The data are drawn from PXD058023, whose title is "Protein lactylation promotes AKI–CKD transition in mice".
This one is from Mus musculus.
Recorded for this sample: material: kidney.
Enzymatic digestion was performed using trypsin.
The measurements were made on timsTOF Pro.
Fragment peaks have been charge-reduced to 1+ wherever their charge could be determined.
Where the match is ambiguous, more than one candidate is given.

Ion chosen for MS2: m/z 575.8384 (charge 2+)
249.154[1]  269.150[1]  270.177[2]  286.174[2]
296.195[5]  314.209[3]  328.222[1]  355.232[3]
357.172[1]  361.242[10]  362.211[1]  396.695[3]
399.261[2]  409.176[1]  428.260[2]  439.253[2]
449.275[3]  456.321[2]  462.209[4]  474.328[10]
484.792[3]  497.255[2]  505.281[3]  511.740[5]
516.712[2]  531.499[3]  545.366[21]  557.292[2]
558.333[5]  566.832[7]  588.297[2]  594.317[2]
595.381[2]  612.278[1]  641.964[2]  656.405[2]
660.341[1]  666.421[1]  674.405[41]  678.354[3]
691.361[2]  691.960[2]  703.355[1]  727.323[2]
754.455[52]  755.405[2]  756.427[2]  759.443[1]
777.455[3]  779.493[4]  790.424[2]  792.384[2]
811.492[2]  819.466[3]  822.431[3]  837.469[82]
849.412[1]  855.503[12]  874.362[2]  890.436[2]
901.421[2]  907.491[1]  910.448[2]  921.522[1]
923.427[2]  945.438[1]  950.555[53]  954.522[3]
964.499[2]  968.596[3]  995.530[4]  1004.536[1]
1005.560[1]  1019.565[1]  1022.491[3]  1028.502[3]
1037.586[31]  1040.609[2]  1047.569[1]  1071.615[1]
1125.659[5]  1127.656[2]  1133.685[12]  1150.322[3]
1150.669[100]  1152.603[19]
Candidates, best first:
1) LSIYEALK[+86.0368]K	85%
2) something else	15%
Elemental formula: C54H91N11O16 | Calculated monoisotopic mass: 1149.6645 Da | Share of listed intensity explained: 62% | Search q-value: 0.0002 | Source protein: Plectin (Plec, Q9QXS1) | Protein positions: 3182-3190 | Observed mass: 1149.662 Da
Labelled peaks: 361.242 is y2, 474.328 is y3, 545.366 is y4, 674.405 is y5, 837.469 is y6, 950.555 is y7, 1037.586 is y8, 314.209 is b3, 790.424 is b7, 656.405 is y5-H2O, 819.466 is y6-H2O, 1019.565 is y8-H2O, 296.195 is b3-H2O, 588.297 is b5-H2O, 566.832 is p-H2O++, 1150.669 is p, 328.222 is int. LK[+86.0368], 399.261 is int. ALK[+86.0368]